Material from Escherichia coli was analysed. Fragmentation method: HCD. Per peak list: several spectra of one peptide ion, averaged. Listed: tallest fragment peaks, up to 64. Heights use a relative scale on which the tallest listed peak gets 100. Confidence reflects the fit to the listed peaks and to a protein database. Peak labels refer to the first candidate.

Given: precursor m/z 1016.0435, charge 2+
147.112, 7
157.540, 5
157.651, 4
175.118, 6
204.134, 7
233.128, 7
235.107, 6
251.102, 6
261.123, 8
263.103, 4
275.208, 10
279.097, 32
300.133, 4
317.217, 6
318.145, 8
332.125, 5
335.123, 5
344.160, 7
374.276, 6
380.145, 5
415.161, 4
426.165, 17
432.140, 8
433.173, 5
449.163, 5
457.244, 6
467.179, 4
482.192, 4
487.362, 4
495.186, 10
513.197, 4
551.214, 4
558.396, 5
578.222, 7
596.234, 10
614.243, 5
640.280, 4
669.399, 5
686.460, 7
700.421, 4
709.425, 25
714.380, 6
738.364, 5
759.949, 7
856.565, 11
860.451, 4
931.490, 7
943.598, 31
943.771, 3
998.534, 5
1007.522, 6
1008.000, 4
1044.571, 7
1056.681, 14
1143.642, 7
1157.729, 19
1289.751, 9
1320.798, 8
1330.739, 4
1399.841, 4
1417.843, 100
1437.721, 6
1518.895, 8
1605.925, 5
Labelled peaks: 147.112 = y1, 275.208 = y2, 374.276 = y3, 487.362 = y4, 558.396 = y5, 686.460 = y6, 856.565 = y8, 943.598 = y9, 1056.681 = y10, 1157.729 = y11, 1320.798 = y12, 1417.843 = y13, 709.425 = y13²⁺, 1518.895 = y14, 759.949 = y14²⁺, 1605.925 = y15, 279.097 = b2, 426.165 = b3, 513.197 = b4, 614.243 = b5, 1399.841 = y13-H2O, 700.421 = y13-H2O²⁺, 495.186 = b4-H2O, 596.234 = b5-H2O, 251.102 = a2, 1007.522 = precursor-NH3²⁺, 233.128 = int. PY-CO, 235.107 = int. FS, 261.123 = int. PY, 263.103 = int. DF
Peptide call: YDFSTPYTISGIQALVKK
Match confidence: 99%
Molecular formula: C95H147N21O28; Theoretical neutral mass: 2030.0724 Da; Bond coverage: 15 of 17; Organism: Escherichia coli; Order not shown by the fragments: Y1-D2, G11-I12